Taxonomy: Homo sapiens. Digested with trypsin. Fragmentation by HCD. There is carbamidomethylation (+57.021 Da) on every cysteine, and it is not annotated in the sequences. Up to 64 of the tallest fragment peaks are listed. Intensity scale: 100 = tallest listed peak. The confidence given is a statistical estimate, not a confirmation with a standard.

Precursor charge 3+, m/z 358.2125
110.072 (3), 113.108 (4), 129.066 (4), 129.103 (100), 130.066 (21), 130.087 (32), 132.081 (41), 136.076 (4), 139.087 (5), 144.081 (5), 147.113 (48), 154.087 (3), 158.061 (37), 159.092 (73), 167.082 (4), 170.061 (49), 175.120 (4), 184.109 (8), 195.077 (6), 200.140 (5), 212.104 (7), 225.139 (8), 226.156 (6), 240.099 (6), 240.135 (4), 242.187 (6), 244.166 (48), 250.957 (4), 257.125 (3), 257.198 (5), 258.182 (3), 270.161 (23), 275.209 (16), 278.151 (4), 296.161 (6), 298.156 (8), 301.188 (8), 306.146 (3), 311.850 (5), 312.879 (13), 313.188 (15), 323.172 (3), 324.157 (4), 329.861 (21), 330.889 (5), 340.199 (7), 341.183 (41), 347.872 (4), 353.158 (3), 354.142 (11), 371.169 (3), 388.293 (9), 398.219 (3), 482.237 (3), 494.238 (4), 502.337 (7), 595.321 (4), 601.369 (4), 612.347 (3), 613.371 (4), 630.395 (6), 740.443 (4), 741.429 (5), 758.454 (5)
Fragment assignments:
| m/z | ion |
|---|---|
| 129.103 | y_1-H2O |
| 130.087 | y_1-NH3 |
| 147.113 | y_1 |
| 159.092 | W immonium |
| 257.198 | y_2-H2O |
| 258.182 | y_2-NH3 |
| 275.209 | y_2 |
| 298.156 | b_2-NH3 |
| 371.169 | internal QQN |
| 388.293 | y_3 |
| 502.337 | y_4 |
| 613.371 | y_5-NH3 |
| 630.395 | y_5 |
| 741.429 | y_6-NH3 |
| 758.454 | y_6 |
Leading candidate: WKQQNLKK
ID confidence: 99%
Alternative assignments: none found
Molecular formula: C49H81N15O12
Theoretical neutral mass: 1071.6189 Da
Intensity explained: 39%
Bond coverage: 6 of 7
Neutral mass: 1071.616 Da